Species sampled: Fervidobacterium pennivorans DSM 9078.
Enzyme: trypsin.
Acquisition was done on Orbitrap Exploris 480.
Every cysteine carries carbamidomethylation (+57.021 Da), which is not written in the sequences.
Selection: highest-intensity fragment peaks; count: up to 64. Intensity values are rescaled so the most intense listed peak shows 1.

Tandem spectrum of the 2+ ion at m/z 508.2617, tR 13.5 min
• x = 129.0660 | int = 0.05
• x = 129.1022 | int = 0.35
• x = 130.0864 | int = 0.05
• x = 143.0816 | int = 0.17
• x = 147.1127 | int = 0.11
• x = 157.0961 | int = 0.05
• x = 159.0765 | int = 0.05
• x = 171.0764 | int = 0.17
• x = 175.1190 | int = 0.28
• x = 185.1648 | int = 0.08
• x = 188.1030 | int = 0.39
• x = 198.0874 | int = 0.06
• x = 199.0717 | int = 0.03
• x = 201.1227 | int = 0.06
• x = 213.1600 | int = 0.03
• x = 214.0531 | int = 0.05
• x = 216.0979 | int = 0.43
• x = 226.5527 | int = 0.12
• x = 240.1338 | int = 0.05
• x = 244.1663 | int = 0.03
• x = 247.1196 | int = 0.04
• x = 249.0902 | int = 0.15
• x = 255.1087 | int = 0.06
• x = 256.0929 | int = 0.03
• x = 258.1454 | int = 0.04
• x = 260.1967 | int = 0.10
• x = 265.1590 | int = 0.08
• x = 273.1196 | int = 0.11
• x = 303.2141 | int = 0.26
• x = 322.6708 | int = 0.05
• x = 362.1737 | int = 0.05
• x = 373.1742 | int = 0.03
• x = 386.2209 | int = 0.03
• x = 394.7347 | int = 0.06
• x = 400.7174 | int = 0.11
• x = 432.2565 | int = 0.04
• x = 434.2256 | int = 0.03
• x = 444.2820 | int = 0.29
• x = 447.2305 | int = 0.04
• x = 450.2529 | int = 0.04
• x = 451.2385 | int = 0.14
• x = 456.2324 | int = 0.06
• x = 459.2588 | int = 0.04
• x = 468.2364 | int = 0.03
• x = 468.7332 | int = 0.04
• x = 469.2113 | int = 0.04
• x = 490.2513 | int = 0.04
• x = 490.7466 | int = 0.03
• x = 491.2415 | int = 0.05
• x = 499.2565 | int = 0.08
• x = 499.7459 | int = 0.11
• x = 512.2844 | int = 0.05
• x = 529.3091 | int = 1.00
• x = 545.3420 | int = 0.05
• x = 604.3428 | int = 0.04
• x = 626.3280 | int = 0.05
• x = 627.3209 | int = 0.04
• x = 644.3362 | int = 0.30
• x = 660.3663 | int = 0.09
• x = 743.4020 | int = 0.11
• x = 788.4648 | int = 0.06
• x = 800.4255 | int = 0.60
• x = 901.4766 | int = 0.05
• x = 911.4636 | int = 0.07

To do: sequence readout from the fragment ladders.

At charge 2+, a precursor m/z of 508.2617 gives a neutral mass of 1014.509 Da.

y ladder (C-terminus first), start = water + proton (19.018):
y1 175.1190: +156.1012 = R
y2 303.2141: +128.0951 = K
y3 432.2565: +129.0424 = E
y4 529.3091: +97.0526 = P
y5 644.3362: +115.0271 = D
y6 743.4020: +99.0658 = V
y7 800.4255: +57.0235 = G
y8 901.4766: +101.0511 = T
Subtracting the last y ion from MH+: 114.04 = N

b ions in order from the N-terminus, measured from a proton (1.007):
b2 216.0979: +215.0906 = perhaps N + T, or Q + S (order unknown)
b3 273.1196: +57.0217 = G

The spectrum matches NTGVDPEKR, whose calculated mass is 1014.509 Da.

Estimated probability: 99%
Fragment ions: y1 = 175.1190, y2 = 303.2141, y3 = 432.2565, y4 = 529.3091, y4^2 = 265.1590, y5 = 644.3362, y5^2 = 322.6708, y6 = 743.4020, y7 = 800.4255, y7^2 = 400.7174, y8 = 901.4766, y8^2 = 451.2385, b2 = 216.0979, b3 = 273.1196, y4-NH3 = 512.2844, y5-H2O = 626.3280, b2-H2O = 198.0874, b2-NH3 = 199.0717, b3-H2O = 255.1087, b3-NH3 = 256.0929, a2 = 188.1030, p-H2O^2 = 499.2565, p-NH3^2 = 499.7459, int. GV-CO = 129.1022, int. GV = 157.0961, int. TG = 159.0765, int. EK-H2O = 240.1338, int. EK = 258.1454, int. TGVD = 373.1742